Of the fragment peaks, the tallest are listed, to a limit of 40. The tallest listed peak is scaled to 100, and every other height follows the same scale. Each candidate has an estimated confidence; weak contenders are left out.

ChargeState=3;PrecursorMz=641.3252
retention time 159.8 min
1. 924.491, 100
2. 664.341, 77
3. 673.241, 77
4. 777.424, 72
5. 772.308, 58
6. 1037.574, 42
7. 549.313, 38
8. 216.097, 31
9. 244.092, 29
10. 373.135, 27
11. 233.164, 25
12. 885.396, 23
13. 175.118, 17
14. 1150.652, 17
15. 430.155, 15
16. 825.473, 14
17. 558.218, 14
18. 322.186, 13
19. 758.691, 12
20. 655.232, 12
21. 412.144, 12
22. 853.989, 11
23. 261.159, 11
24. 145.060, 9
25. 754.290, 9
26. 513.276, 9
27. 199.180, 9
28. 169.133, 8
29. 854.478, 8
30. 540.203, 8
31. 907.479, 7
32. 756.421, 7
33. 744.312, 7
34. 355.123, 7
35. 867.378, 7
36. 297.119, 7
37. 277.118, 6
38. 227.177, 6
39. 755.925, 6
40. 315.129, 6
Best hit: [Carbamidomethyl]-DAEGQDVLLFIDNIFR
Match probability: 50%
Alternative assignments: D[Carbamidomethyl]AEGQDVLLFIDNIFR (20%)
The peaks do not settle the modification site.
Measured neutral mass: 1920.954 Da
Peak labels for the first candidate: 175.118: y1 +R, 322.186: y2 +F, 549.313: y4 +NI, 664.341: y5 +D, 777.424: y6 +I, 924.491: y7 +F, 1037.574: y8 +L, 1150.652: y9 +L, 244.092: b2 +[Carbamidomethyl]-DA, 373.135: b3 +E, 430.155: b4 +G, 558.218: b5 +Q, 673.241: b6 +D, 772.308: b7 +V, 885.396: b8 +L, 355.123: b3-H2O, 412.144: b4-H2O, 540.203: b5-H2O, 655.232: b6-H2O, 867.378: b8-H2O, 145.060: a1, 216.097: a2, 744.312: a7, 199.180: internal LL-CO, 227.177: internal LL, 233.164: internal LF-CO, 261.159: internal LF, 297.119: internal EGQ-H2O, 315.129: internal EGQ

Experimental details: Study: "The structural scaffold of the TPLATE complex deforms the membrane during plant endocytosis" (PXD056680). Material from Arabidopsis thaliana was analysed. Proteins were cut into peptides with trypsin.